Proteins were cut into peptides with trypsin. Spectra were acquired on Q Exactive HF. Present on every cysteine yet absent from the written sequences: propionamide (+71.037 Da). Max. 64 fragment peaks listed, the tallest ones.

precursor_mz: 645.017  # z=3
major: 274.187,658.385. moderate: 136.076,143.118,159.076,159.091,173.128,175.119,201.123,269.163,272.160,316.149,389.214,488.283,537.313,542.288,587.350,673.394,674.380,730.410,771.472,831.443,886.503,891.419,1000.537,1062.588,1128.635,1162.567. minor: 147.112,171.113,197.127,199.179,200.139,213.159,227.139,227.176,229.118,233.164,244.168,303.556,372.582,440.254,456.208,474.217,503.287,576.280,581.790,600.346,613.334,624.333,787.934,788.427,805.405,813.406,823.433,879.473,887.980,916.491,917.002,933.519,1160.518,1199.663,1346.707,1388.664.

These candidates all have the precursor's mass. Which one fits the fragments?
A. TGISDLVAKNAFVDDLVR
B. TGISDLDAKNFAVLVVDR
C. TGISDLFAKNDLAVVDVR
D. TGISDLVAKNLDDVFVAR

Final answer: C, TGISDLFAKNDLAVVDVR.

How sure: 0.99
Assignments: 274.187 -> y2, 658.385 -> y6, 587.350 -> y5, 831.443 -> y15(2+), 173.128 -> int IS-CO, 488.283 -> y4, 175.119 -> y1, 1000.537 -> y9, 771.472 -> y7, 159.076 -> b2, 1128.635 -> y10, 201.123 -> int IS, 730.410 -> y13(2+), 272.160 -> b3, 316.149 -> int ISD, 1162.567 -> b11, 143.118 -> int GI-CO, 886.503 -> y8, 389.214 -> y3, 1199.663 -> y11, 887.980 -> y16(2+), 1346.707 -> b13, 244.168 -> a3, 171.113 -> int GI, 456.208 -> b5-H2O, 200.139 -> int AK, 600.346 -> y11(2+), 787.934 -> y14(2+), 933.519 -> b9, 474.217 -> b5, 581.790 -> b11(2+), 879.473 -> y16-NH3(2+), 916.491 -> y17(2+), 805.405 -> b8, 229.118 -> int DL